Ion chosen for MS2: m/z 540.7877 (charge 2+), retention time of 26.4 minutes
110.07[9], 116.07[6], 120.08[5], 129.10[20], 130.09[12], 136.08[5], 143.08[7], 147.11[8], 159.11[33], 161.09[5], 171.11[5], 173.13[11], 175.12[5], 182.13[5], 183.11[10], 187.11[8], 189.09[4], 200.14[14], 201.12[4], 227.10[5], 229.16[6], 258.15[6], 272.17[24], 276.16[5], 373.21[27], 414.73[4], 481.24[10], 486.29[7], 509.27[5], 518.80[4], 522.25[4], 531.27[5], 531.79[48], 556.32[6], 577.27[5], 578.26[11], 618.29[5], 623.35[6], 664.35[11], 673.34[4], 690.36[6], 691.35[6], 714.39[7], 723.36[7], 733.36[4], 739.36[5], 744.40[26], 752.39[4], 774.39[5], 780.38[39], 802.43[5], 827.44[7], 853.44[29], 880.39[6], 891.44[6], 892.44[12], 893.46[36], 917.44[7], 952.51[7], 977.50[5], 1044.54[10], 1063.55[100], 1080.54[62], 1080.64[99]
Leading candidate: QVTEHLPEK (confident)
Elemental formula: C47H77N13O16; Precursor mass error: -0.3 ppm; Cleavages seen: 8 of 8; Neutral mass: 1079.561 Da; Residues whose order the peaks leave open: none
Peak assignments:
H immonium	110.07
y1-H2O	129.10
y1-NH3	130.09
y1	147.11
a2	200.14
y2-H2O	258.15
y2	276.16
y3	373.21
int TEHL	481.24
y4	486.29
parent-H2O++	531.79
b5-H2O	577.27
b5-NH3	578.26
y5	623.35
b6-H2O	690.36
b6-NH3	691.35
y6	752.39
y7	853.44
b8-NH3	917.44
y8	952.51

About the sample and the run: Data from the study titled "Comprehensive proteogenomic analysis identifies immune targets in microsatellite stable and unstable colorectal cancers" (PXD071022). The sample material stems from Homo sapiens. Conditions of this sample: material: primary tumor tissue (colon); clinical group: colorectal adenocarcinoma; extract: HLA class I peptides (W6/32 immunoprecipitation). No digest: the peptides were measured without adding a protease. Run on Orbitrap Ascend.